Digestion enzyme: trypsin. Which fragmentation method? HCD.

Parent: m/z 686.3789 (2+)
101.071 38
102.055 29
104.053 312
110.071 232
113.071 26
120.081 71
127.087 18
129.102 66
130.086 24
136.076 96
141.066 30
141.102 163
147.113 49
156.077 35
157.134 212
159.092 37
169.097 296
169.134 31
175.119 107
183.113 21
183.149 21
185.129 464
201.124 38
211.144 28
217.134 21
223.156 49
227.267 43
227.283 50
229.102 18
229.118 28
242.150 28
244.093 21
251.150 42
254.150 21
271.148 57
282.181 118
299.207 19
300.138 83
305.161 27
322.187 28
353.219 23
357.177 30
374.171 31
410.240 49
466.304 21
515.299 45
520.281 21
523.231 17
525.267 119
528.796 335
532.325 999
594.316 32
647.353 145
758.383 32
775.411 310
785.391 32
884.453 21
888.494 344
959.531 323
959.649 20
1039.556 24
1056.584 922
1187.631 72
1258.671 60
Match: IAMPALQDPIFR
Estimated confidence: almost certain, 99%
Runners-up: none in contention
Mods: none; Molecular formula: C63H102N16O16S; Precursor error: +3.8 ppm; Matched intensity: 83%; Bond coverage: 10 of 11; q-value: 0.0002; Observed mass: 1370.743 Da
Ion assignments: y1 (175.119), y2 (322.187), y4 (532.325), y5 (647.353), y6 (775.411), y7 (888.494), y8 (959.531), y9 (1056.584), y9^2 (528.796), y10 (1187.631), y10^2 (594.316), y11 (1258.671), b2 (185.129), y2-NH3 (305.161), y4-NH3 (515.299), y6-NH3 (758.383), y9-NH3 (1039.556), y9-NH3^2 (520.281), a2 (157.134), int PA-CO (141.102), int PA (169.097), int PI-CO (183.149), int PI (211.144), int MP (229.102), int LQ (242.150), int QD (244.093), int PAL (282.181), int AMP (300.138), int LQD (357.177), int PALQ (410.240), int PALQD (525.267), imm Q (101.071), imm M (104.053), imm F (120.081)